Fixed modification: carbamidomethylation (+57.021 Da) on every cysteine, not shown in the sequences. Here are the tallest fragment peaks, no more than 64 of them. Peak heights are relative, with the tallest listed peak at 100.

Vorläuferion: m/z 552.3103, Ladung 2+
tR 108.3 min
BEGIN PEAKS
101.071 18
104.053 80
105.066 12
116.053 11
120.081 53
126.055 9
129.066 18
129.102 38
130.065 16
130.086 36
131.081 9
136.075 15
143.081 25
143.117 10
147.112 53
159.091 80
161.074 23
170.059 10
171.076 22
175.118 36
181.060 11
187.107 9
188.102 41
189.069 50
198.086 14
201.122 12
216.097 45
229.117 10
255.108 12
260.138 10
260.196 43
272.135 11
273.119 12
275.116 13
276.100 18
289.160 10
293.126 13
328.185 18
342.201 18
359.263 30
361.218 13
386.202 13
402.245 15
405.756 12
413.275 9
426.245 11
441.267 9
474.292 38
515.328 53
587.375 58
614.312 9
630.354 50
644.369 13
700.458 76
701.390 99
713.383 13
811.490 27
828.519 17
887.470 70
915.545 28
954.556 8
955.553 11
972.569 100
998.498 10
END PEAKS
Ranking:
  MGSQLLDVLK | 0.99
Modified residues: none | Chemical formula: C48H86N12O15S | Calculated monoisotopic mass: 1102.6056 Da | Mass error: +0.4 ppm | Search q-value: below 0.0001 | Order not shown by the fragments: none
Explained peaks: 147.112 [y1] | 260.196 [y2] | 359.263 [y3] | 474.292 [y4] | 587.375 [y5] | 700.458 [y6] | 828.519 [y7] | 915.545 [y8] | 972.569 [y9] | 189.069 [b2] | 276.100 [b3] | 129.102 [y1-H2O] | 130.086 [y1-NH3] | 811.490 [y7-NH3] | 405.756 [y7-H2O^2+] | 954.556 [y9-H2O] | 161.074 [a2] | 188.102 [int(SQ-CO)] | 198.086 [int(SQ-H2O)] | 201.122 [int(LD-CO)] | 216.097 [int(SQ)] | 229.117 [int(LD)] | 255.108 [int(GSQ-H2O)] | 273.119 [int(GSQ)] | 328.185 [int(LDV)] | 342.201 [int(LLD)] | 386.202 [int(GSQL)] | 441.267 [int(LLDV)] | 101.071 [immonium Q] | 104.053 [immonium M]

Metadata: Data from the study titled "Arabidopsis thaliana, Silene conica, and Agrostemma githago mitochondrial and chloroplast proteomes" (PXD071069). Sample conditions: organism: Arabidopsis thaliana; strain: Col-0; material: purified chloroplasts from rosette leaves; time: about 9 weeks after sowing; medium: potting mix, short day (10 h light); extract: PreOmics iST lysis, S-trap tryptic digest. Protease: trypsin. The mass spectrometer used was Q Exactive HF, with HCD as the fragmentation method.